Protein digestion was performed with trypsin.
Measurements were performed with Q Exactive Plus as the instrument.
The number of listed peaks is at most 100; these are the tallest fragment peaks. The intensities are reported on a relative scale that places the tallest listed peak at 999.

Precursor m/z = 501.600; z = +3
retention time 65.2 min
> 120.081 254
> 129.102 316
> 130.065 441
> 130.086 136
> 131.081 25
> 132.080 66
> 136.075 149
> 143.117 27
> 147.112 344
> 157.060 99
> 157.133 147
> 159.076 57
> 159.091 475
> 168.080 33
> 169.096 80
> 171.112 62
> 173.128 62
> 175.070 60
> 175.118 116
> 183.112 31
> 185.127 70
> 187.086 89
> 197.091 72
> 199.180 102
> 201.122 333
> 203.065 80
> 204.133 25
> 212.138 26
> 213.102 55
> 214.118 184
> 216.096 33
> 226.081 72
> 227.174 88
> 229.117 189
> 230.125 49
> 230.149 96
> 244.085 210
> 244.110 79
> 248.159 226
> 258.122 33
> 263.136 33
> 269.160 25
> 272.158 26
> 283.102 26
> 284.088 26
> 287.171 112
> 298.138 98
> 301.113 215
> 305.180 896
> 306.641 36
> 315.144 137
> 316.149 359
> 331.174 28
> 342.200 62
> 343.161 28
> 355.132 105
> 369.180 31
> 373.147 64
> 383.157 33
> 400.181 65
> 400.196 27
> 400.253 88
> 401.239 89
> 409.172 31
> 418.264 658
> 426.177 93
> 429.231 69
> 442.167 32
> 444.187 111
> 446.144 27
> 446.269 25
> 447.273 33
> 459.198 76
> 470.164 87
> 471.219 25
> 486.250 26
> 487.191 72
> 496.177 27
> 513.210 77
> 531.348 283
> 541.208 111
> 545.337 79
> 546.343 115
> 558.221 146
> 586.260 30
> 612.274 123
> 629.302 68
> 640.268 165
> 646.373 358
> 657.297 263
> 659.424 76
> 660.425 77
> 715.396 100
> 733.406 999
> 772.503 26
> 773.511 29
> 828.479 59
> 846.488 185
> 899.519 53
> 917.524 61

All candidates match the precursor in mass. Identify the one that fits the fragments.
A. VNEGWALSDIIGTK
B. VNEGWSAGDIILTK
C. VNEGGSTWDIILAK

Option A.

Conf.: high, 99%
Fragment matches:
- 129.10: y1-H2O
- 130.09: y1-NH3
- 131.08: int GT-CO
- 143.12: int IG-CO
- 147.11: y1
- 157.13: int AL-CO
- 159.08: int GT
- 159.09: imm(W)
- 171.11: int IG
- 175.07: int SD-CO
- 185.13: int AL
- 197.09: b2-NH3
- 199.18: int II-CO
- 201.12: y4-NH3²⁺
- 203.07: int SD
- 214.12: b2
- 227.17: int II
- 229.12: int DI
- 230.15: y2-H2O
- 248.16: y2
- 258.12: int WA
- 272.16: int ALS
- 283.10: int NEG-H2O
- 287.17: y3-H2O
- 298.14: int LSD-H2O
- 301.11: int NEG
- 305.18: y3
- 315.14: int GWA
- 316.15: int LSD
- 342.20: int DII
- 343.16: b3
- 373.15: int EGW
- 383.16: b4-NH3
- 400.18: b4
- 400.25: y4-H2O
- 401.24: y4-NH3
- 418.26: y4
- 429.23: int LSDI
- 444.19: int EGWA
- 487.19: int NEGW
- 531.35: y5
- 586.26: b5
- 629.30: a6
- 640.27: b6-NH3
- 646.37: y6
- 657.30: b6
- 715.40: y7-H2O
- 733.41: y7
- 828.48: y8-H2O
- 846.49: y8
- 899.52: y9-H2O
- 917.52: y9